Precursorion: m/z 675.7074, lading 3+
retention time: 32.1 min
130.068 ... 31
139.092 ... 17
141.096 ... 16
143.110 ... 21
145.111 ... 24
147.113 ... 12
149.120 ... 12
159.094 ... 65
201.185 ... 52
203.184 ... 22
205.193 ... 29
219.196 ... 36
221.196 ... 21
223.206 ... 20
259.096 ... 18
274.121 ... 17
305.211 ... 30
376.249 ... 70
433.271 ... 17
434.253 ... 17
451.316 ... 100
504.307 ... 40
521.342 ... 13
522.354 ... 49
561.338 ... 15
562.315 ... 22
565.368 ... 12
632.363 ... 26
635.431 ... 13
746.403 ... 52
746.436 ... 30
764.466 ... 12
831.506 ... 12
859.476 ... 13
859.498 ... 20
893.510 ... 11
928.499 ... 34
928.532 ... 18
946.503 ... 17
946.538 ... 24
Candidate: [iTRAQ8plex]-AQQNLSWEEIAK[iTRAQ8plex]
Estimated probability: 0.99
Monoisotopic mass: 2024.1152 Da
Share of listed intensity explained: 49%
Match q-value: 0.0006
Annotation: immonium W (159.094) | intact tag (305.211) | b1 (376.249) | y1 (451.316) | b2 (504.307) | y2 (522.354) | b3 (632.363) | y3 (635.431) | b4 (746.403) | b5 (859.498) | y5 (893.510) | b6-H2O (928.499) | b6 (946.538)

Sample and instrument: The biological source of the sample is Felis catus. Experimental condition: time: 7 days post-infection. The protease here was trypsin. Run on TripleTOF 5600.